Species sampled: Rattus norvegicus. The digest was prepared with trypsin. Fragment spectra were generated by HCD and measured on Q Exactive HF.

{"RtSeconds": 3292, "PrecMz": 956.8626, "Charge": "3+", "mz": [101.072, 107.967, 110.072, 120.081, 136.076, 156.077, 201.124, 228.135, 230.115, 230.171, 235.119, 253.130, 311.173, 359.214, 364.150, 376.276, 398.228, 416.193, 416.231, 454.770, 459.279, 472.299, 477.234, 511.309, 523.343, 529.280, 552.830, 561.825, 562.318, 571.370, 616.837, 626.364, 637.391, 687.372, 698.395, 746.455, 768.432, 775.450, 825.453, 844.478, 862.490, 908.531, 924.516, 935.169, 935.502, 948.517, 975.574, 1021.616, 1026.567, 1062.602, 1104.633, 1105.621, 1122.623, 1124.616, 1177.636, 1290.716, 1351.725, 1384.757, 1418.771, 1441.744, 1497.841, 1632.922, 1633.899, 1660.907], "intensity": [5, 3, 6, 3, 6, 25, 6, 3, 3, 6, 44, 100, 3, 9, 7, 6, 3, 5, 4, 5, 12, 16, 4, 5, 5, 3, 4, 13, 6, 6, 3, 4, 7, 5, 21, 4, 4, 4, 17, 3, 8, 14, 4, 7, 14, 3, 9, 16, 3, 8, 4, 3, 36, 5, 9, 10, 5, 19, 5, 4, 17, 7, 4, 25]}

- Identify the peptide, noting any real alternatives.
  (+229.16)-LLDFGSLSN(+0.98)LQVTQPTVGMNFK(+229.16) - 99%

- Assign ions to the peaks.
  {"y8": 1122.62, "y5": 825.45, "b10": 1290.72, "b7": 975.57, "b9": 1177.64, "b6": 862.49, "b8": 1062.60, "y3": 637.39, "y1": 376.28, "b3": 571.37, "intact tag": 230.17, "y2": 523.34, "b11": 1418.77, "y10": 1351.73, "imm Q": 101.07, "b5": 775.45, "y6": 924.52, "y4": 768.43, "imm F": 120.08, "b6-H2O": 844.48, "y9-H2O 2+": 616.84}

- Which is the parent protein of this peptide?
  Small ribosomal subunit protein eS17 (Rps17, P04644), residues 108 to 129 (shared; other genes: 5).

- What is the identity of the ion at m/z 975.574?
  m/z 975.574 corresponds to b7, i.e. the first 7 residues (LLDFGSL), charge 1+.

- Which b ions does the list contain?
  b3, b5, b6, b7, b8, b9, b10 and b11.